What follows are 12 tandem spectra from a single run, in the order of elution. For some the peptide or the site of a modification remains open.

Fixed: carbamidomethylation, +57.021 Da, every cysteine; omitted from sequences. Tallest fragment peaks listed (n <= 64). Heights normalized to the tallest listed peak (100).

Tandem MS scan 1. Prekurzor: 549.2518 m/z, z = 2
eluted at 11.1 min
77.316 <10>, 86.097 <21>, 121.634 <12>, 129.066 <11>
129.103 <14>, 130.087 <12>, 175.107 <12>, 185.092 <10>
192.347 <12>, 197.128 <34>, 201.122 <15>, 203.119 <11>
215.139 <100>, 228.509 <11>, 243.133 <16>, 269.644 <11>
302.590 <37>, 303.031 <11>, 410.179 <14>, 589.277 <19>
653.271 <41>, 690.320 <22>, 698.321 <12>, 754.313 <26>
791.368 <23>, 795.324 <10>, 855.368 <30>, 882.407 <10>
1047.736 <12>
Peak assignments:
| m/z | ion |
|---|---|
| 653.271 | y6 |
| 754.313 | y7 |
| 855.368 | y8 |
| 243.133 | b2 |
| 129.103 | y1-H2O |
| 130.087 | y1-NH3 |
| 589.277 | y6-CH4SO |
| 690.320 | y7-CH4SO |
| 791.368 | y8-CH4SO |
| 215.139 | a2 |
| 86.097 | immonium L/I |
Peptide: EITTGGM[Oxidation]NMK, 45%; or EITTGGMNM[Oxidation]K, 40%
The peaks do not settle the modification site.
From protein: Uncharacterized protein (ASPBRDRAFT_191808, A0A1L9UV60)
Position in protein: 137-146
Observed mass: 1096.489 Da

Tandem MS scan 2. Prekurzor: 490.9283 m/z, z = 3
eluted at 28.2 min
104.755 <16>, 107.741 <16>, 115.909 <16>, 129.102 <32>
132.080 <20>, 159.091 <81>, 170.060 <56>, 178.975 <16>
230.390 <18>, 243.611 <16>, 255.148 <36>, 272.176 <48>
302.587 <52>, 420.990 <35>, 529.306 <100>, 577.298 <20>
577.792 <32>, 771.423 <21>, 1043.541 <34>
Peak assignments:
| m/z | ion |
|---|---|
| 272.176 | y2 |
| 529.306 | b5 |
| 255.148 | y2-NH3 |
| 159.091 | immonium W |
Peptide: KASIEQQWIDPR, 60%
Observed mass: 1469.763 Da

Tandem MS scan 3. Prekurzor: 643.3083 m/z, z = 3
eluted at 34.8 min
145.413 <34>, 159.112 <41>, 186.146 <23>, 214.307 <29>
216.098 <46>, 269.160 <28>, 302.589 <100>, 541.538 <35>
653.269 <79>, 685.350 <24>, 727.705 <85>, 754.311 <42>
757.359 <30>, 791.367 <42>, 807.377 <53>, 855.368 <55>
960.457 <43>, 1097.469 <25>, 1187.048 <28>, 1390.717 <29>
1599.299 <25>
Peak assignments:
| m/z | ion |
|---|---|
| 653.269 | y6 |
| 754.311 | y7 |
| 855.368 | y8 |
| 807.377 | y15(2+) |
| 216.098 | b3 |
| 960.457 | b10 |
| 791.367 | y8-CH4SO |
Peptide: AGSVTDTAKEITTGGMNM[Oxidation]K, 45%; or AGSVTDTAKEITTGGM[Oxidation]NMK, 45%
The peaks do not settle the modification site.
From protein: Uncharacterized protein (ASPBRDRAFT_191808, A0A1L9UV60)
Position in protein: 128-146
Observed mass: 1926.903 Da

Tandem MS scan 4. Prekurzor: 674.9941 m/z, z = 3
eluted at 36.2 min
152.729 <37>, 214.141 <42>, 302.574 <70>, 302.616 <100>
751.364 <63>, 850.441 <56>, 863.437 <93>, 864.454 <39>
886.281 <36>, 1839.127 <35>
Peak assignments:
| m/z | ion |
|---|---|
| 863.437 | y8 |
| 751.364 | b8 |
| 850.441 | b9 |
Peptide: EVAHATAAVM[Oxidation]YPNTGATFR, 60%
Observed mass: 2021.960 Da

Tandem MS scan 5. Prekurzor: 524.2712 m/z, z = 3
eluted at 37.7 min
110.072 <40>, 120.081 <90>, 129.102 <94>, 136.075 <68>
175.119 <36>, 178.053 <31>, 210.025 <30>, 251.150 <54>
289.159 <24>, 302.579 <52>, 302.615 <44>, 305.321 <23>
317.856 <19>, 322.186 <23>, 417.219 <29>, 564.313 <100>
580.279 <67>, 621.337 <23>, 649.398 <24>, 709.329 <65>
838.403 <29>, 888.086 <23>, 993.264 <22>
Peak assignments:
| m/z | ion |
|---|---|
| 175.119 | y1 |
| 289.159 | y2 |
| 417.219 | y3 |
| 580.279 | y4 |
| 709.329 | y5 |
| 251.150 | b2 |
| 322.186 | b3 |
| 564.313 | b5 |
| 110.072 | immonium H |
| 136.075 | immonium Y |
Peptide: HLALEIGQEYQNR, 99%
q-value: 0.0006
From protein: 26S proteasome regulatory subunit RPN1 (ASPBRDRAFT_128498, A0A1L9UFP5)
Position in protein: 178-190
Observed mass: 1569.792 Da

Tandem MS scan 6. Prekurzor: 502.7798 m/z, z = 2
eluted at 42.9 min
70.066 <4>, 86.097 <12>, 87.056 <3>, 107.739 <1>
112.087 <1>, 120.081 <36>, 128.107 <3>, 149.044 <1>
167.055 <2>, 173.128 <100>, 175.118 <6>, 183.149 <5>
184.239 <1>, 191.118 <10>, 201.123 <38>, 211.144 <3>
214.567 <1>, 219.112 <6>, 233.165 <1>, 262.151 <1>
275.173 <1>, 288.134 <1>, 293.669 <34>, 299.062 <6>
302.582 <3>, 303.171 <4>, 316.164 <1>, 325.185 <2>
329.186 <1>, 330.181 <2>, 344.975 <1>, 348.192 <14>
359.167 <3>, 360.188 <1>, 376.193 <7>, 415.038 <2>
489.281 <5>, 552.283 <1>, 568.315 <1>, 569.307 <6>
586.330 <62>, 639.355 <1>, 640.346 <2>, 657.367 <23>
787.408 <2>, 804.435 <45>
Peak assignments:
| m/z | ion |
|---|---|
| 175.118 | y1 |
| 262.151 | y2 |
| 376.193 | y3 |
| 489.281 | y4 |
| 586.330 | y5 |
| 293.669 | y5(2+) |
| 657.367 | y6 |
| 329.186 | y6(2+) |
| 804.435 | y7 |
| 201.123 | b2 |
| 348.192 | b3 |
| 359.167 | y3-NH3 |
| 568.315 | y5-H2O |
| 569.307 | y5-NH3 |
| 639.355 | y6-H2O |
| 640.346 | y6-NH3 |
| 787.408 | y7-NH3 |
| 330.181 | b3-H2O |
| 173.128 | a2 |
| 183.149 | internal PI-CO |
| 191.118 | internal FA-CO |
| 211.144 | internal PI |
| 219.112 | internal FA |
| 316.164 | internal FAP |
| 325.185 | internal PIN |
| 70.066 | immonium P |
| 86.097 | immonium L/I |
| 87.056 | immonium N |
| 112.087 | immonium R-NH3 |
| 120.081 | immonium F |
Peptide: SIFAPINSR, 99%
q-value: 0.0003
From protein: Nephrocystin 3-like N-terminal domain-containing protein (ASPBRDRAFT_211648, A0A1L9U3L0)
Position in protein: 350-358
Observed mass: 1003.545 Da

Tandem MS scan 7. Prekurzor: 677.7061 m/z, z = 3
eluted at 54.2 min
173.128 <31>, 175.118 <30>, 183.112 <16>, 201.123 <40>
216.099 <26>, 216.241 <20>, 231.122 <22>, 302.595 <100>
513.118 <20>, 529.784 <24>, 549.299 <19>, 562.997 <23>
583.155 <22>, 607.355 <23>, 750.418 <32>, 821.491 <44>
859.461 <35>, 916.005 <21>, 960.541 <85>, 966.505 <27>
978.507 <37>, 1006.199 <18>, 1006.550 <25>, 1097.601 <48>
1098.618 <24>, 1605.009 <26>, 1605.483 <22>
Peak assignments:
| m/z | ion |
|---|---|
| 175.118 | y1 |
| 750.418 | y6 |
| 960.541 | y8 |
| 1097.601 | y9 |
| 549.299 | y9(2+) |
| 916.005 | y15(2+) |
| 966.505 | y16(2+) |
| 201.123 | b2 |
| 183.112 | b2-H2O |
| 173.128 | a2 |
Peptide: VTNTYLNKHPLLDFSLR, 90%
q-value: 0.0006
From protein: Nephrocystin 3-like N-terminal domain-containing protein (ASPBRDRAFT_211648, A0A1L9U3L0)
Position in protein: 692-708
Observed mass: 2030.096 Da

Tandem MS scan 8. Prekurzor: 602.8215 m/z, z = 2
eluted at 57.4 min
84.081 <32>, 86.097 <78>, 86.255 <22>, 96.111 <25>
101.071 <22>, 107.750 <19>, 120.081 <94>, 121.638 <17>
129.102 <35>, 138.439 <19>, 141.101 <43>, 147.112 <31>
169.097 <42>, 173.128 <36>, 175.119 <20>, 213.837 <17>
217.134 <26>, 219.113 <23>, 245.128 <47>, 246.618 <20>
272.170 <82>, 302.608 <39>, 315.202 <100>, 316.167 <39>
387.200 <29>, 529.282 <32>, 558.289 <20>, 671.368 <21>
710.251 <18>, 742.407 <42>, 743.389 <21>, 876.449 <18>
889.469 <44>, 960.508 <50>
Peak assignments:
| m/z | ion |
|---|---|
| 147.112 | y1 |
| 315.202 | y3 |
| 558.289 | y5 |
| 671.368 | y6 |
| 742.407 | y7 |
| 889.469 | y8 |
| 960.508 | y9 |
| 529.282 | y10(2+) |
| 245.128 | b2 |
| 316.167 | b3 |
| 129.102 | y1-H2O |
| 217.134 | a2 |
| 141.101 | internal PA-CO |
| 169.097 | internal PA |
| 219.113 | internal AF |
| 387.200 | internal PAFA |
| 84.081 | immonium K-NH3 |
| 86.097 | immonium L/I |
| 101.071 | immonium Q |
| 120.081 | immonium F |
Peptide: FPAFAIQDPAK, 99%
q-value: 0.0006
From protein: Protein disulfide-isomerase (ASPBRDRAFT_191653, A0A1L9UUR7)
Position in protein: 305-315
Observed mass: 1203.628 Da

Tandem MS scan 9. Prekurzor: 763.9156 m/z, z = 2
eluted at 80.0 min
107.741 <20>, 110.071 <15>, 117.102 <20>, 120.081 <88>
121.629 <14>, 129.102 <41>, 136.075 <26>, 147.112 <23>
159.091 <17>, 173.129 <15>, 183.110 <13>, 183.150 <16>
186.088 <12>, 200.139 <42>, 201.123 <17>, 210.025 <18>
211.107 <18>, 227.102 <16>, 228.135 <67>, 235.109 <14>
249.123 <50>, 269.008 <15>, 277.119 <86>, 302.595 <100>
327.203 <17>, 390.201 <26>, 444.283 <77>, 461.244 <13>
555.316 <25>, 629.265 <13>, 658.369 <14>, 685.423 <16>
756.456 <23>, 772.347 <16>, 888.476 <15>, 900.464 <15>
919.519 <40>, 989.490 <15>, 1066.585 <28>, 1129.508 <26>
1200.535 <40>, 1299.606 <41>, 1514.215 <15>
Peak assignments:
| m/z | ion |
|---|---|
| 147.112 | y1 |
| 444.283 | y4 |
| 685.423 | y6 |
| 756.456 | y7 |
| 919.519 | y8 |
| 1066.585 | y9 |
| 277.119 | b2 |
| 390.201 | b3 |
| 461.244 | b4 |
| 129.102 | y1-H2O |
| 555.316 | y5-NH3 |
| 249.123 | a2 |
| 173.129 | internal SI-CO |
| 183.110 | internal SI-H2O |
| 201.123 | internal SI |
| 235.109 | internal YA |
| 120.081 | immonium F |
| 136.075 | immonium Y |
Peptide: FELAFYAIQPSIK, 99%
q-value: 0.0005
From protein: Argininosuccinate synthase (ASPBRDRAFT_46323, A0A1L9UBH9)
Position in protein: 129-141
Observed mass: 1525.817 Da

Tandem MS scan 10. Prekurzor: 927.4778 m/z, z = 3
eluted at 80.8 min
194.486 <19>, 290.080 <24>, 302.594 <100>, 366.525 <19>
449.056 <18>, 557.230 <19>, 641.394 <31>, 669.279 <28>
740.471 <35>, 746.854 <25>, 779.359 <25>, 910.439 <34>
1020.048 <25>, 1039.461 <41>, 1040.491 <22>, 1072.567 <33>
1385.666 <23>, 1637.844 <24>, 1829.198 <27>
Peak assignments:
| m/z | ion |
|---|---|
| 641.394 | y6 |
| 740.471 | y7 |
| 1072.567 | y10 |
| 669.279 | b6 |
| 910.439 | b8 |
| 1039.461 | b9 |
| 746.854 | b14-H2O(2+) |
Peptide: THESDVIQEIATADVVTCAVGPNILK, 60%
Observed mass: 2779.412 Da

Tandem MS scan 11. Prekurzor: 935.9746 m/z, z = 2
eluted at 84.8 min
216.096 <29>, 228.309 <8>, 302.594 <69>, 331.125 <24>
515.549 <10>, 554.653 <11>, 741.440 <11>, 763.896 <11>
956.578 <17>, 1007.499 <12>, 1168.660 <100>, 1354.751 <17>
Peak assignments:
| m/z | ion |
|---|---|
| 956.578 | y8 |
| 1168.660 | y10 |
| 1354.751 | y11 |
| 216.096 | b2 |
| 331.125 | b3 |
Peptide: NTDWWPDQLNLSILR, 90%
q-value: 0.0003
From protein: Catalase-peroxidase (katG, A0A1L9UU10)
Position in protein: 24-38
Observed mass: 1869.935 Da

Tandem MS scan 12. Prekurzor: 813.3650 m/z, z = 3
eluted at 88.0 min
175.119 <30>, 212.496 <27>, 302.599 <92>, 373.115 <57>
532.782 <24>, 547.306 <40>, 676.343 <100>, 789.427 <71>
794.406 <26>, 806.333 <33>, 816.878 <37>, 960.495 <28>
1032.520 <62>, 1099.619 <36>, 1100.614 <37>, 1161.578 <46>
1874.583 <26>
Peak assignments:
| m/z | ion |
|---|---|
| 175.119 | y1 |
| 547.306 | y4 |
| 676.343 | y5 |
| 789.427 | y6 |
| 1032.520 | y8 |
| 1161.578 | y9 |
| 816.878 | y13(2+) |
| 806.333 | b6 |
| 373.115 | internal PCD |
Peptide: TWEM[Oxidation]ELPCDVEGWIEIVCR, 90%
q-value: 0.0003
From protein: Oxidoreductase molybdopterin-binding domain-containing protein (ASPBRDRAFT_173972, A0A1L9UNY7)
Position in protein: 468-486
Observed mass: 2437.073 Da

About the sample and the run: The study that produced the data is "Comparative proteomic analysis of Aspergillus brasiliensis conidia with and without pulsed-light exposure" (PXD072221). The sample was obtained from Aspergillus brasiliensis CBS 101740. Sample details: strain: CBS 101740; material: conidia; treatment: untreated control; dose: 0 J/cm2. Protease: trypsin. Data acquired on Q Exactive HF.